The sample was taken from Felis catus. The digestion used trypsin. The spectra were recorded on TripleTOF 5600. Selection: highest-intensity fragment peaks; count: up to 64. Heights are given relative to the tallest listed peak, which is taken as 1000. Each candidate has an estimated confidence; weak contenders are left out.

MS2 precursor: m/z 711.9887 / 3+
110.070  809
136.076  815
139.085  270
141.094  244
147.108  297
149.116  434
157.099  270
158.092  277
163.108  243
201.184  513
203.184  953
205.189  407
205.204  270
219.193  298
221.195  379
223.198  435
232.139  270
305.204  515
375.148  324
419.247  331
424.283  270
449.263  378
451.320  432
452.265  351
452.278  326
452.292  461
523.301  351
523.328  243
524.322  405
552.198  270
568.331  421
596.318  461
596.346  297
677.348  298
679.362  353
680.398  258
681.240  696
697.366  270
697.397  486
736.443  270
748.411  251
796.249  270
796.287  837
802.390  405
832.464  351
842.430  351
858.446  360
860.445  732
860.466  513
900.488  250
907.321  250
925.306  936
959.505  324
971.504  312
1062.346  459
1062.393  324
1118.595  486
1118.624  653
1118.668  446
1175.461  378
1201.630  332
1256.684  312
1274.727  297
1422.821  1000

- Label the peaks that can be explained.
  y2 232.139
y4 552.198
y5 681.240
y7 925.306
y9 1175.461
b2 449.263
b4 697.366
b5 860.445
b6 959.505
y1-NH3 158.092
y3-NH3 375.148
b4-H2O 679.362
b5-H2O 842.430
b8-H2O(2+) 596.318
a3 568.331
imm. H 110.070
imm. Y 136.076

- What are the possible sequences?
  {"(+304.21)-SGFTYVLHEDEC(+57.02)C(+57.02)GR": "99%"}